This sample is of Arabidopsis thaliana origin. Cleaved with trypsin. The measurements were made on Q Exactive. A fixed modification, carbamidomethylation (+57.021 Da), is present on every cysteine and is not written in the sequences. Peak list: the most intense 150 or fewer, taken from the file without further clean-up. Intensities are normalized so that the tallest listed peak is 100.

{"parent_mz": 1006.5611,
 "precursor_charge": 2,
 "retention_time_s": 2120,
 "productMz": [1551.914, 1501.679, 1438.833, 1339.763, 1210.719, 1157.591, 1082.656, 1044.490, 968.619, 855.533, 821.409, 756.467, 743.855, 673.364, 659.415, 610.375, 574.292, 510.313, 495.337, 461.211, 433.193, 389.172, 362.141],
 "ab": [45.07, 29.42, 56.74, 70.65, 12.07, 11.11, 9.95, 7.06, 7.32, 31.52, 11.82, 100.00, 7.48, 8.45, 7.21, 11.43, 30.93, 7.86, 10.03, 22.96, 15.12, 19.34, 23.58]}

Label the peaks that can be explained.
659.42: y6
756.47: y7
855.53: y8
968.62: y9
1082.66: y10
1210.72: y11
1339.76: y12
1438.83: y13
1551.91: y14
362.14: b3
461.21: b4
574.29: b5
673.36: b6
1157.59: b10

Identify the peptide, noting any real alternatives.
M[+15.9949]VDVLVEQNIVPGIKVDK, very high, 99%